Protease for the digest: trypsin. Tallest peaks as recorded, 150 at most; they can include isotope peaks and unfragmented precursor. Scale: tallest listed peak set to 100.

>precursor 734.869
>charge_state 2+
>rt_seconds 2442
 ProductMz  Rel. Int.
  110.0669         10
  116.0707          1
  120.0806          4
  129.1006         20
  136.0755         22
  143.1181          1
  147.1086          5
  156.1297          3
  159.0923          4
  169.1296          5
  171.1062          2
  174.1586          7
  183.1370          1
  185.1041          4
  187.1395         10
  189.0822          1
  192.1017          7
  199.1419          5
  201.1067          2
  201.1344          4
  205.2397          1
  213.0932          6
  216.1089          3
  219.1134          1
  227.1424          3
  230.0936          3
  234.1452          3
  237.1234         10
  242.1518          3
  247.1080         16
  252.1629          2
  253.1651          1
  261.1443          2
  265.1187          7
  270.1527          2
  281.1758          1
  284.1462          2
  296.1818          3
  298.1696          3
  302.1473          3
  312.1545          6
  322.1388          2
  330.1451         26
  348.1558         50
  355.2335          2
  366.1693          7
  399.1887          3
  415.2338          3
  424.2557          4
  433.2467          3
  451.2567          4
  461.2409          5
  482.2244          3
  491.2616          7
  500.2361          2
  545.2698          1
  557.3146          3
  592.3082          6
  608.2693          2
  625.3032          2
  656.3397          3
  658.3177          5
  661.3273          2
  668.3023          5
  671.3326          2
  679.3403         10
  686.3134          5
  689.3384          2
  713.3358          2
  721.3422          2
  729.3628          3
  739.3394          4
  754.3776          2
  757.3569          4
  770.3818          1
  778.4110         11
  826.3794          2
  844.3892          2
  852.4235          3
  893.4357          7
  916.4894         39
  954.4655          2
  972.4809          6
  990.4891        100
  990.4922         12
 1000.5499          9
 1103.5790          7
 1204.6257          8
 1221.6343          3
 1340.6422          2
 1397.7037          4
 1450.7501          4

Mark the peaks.
y2 +SK 234.1452; y4 +WA 491.2616; y5 +T 592.3082; y6 +S 679.3403; y7 +V 778.4110; y8 +D 893.4357; y9 +P 990.4891; y10 +I 1103.5790; y11 +T 1204.6257; b2 +YT 265.1187; b3 +T 366.1693; y6-H2O 661.3273; y9-H2O 972.4809; b2-H2O 247.1080; b3-H2O 348.1558; b4-H2O 461.2409; a2 237.1234; int. PDV 312.1545; int. PDVS 399.1887; int. PDVST 500.2361; int. PDVSTW 686.3134; imm Y 136.0755; imm W 159.0923

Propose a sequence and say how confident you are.
YTTIPDVSTWASK
Confidence in the match: 99%
Alternatives: none found

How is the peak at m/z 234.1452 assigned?
That peak, m/z 234.1452, is y2: the last 2 residues (SK), charge 1+.

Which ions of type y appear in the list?
y2, y4, y5, y6, y7, y8, y9, y10 and y11.